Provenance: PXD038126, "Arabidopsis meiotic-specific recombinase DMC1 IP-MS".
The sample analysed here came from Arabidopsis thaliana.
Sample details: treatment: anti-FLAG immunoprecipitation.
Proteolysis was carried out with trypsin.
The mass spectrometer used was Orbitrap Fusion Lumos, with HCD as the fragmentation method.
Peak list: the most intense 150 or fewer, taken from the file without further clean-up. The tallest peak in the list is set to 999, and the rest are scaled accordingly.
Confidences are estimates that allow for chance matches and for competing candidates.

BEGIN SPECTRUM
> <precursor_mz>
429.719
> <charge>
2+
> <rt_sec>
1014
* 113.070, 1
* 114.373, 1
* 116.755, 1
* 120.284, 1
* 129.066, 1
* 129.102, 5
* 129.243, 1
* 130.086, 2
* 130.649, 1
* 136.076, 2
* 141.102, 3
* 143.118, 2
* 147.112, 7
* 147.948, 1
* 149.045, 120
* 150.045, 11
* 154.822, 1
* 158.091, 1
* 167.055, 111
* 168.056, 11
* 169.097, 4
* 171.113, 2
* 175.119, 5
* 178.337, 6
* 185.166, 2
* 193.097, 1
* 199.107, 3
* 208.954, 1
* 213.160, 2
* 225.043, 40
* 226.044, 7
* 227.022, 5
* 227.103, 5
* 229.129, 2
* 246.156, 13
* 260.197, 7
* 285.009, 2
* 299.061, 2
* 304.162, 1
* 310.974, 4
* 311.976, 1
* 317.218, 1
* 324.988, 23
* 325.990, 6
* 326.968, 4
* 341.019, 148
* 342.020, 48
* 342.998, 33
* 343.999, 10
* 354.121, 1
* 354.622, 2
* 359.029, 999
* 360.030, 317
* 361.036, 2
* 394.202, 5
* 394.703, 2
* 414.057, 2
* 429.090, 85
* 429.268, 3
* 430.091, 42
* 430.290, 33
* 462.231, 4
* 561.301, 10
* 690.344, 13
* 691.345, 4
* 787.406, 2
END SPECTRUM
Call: APEVTDAR
ID confidence: strong, 90%
Close rivals: n/a
Monoisotopic mass: 857.4243 Da
Matched intensity: 3%
Backbone bonds with an ion: 6 of 7
Protein's organism: Arabidopsis thaliana
Observed mass: 857.423 Da
Interpreted peaks: [(141.10, "a2"), (158.09, "y1-NH3"), (169.10, "b2"), (175.12, "y1"), (229.13, "y2-NH3"), (246.16, "y2"), (394.20, "y7^2"), (394.70, "y7^2 isotope"), (462.23, "y4"), (561.30, "y5"), (690.34, "y6"), (691.35, "y6 isotope"), (787.41, "y7")]